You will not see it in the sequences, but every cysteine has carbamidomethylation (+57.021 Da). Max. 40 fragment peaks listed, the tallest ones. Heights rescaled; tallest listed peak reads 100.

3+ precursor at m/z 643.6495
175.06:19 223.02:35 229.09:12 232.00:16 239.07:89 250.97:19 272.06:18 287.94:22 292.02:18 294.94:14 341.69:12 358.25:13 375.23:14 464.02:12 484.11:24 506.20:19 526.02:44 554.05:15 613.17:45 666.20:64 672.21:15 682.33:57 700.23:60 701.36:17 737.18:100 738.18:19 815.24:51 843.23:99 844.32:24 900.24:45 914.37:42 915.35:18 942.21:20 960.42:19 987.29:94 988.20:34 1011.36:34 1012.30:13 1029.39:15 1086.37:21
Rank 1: RDVIESE(+14.02)VSYACMVTR
Confidence: high
Other candidates: n/a
Modifications: methylation on E7 | Formula: C80H133N23O28S2 | Calculated mass: 1927.9132 Da | Mass error: +7.0 ppm | Bond coverage: 12 of 15 | Source protein: Putative major head protein (ORF122, F1D1E5) | Precursor neutral mass: 1927.927 Da
Fragment annotation: [(175.06, "y1"), (375.23, "y3"), (506.20, "y4"), (666.20, "y5"), (737.18, "y6"), (900.24, "y7"), (987.29, "y8"), (1086.37, "y9"), (272.06, "b2"), (484.11, "b4"), (613.17, "b5"), (700.23, "b6"), (843.23, "b7"), (942.21, "b8"), (1029.39, "b9"), (1011.36, "b9-H2O"), (672.21, "a6"), (815.24, "a7"), (701.36, "b6 isotope"), (738.18, "y6 isotope"), (844.32, "b7 isotope"), (988.20, "y8 isotope"), (1012.30, "b9-H2O isotope")]

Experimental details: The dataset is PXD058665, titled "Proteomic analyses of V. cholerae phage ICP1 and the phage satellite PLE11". The study's record names Vibrio cholerae O1 biovar El Tor str. N16961 and Vibrio phage ICP1_2006_E. Sample details: strain: ICP1_2006_Dha_E deltaCRISPR deltacas2-3; material: purified ICP1 virions; genotype: PLE-negative host; treatment: infection with ICP1_2006_Dha_E deltaCRISPR deltacas2-3 at MOI 2.5. The proteins underwent trypsin digestion. The mass spectrometer used was Orbitrap Fusion Lumos, with HCD as the fragmentation method. MS2 resolution: low (0.5 m/z tolerance).